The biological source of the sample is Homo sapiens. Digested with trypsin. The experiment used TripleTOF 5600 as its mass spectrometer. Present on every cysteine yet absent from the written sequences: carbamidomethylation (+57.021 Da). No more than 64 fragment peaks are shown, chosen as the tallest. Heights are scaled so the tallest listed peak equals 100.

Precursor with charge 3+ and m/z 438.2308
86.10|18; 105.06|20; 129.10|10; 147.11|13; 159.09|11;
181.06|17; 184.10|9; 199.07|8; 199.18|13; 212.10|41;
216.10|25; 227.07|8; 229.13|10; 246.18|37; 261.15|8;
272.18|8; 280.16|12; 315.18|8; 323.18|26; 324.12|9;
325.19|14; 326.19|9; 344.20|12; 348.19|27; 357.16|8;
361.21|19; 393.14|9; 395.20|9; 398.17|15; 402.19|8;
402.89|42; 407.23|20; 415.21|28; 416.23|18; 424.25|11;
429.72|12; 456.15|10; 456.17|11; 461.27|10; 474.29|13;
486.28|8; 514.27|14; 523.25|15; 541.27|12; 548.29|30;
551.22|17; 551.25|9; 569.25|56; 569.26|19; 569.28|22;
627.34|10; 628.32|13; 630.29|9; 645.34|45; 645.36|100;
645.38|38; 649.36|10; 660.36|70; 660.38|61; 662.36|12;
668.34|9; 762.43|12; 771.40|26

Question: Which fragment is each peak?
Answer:
mz,ion
147.11,y1
261.15,y2
348.19,y3
461.27,y4
645.36,y6
323.18,y6^2+
486.28,y9^2+
456.17,b4
569.26,b5
129.10,y1-H2O
627.34,y6-H2O
628.32,y6-NH3
227.07,b2-H2O
324.12,b3-H2O
551.25,b5-H2O
86.10,immonium L/I

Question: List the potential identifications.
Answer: EDPNLVPSISNK, 90%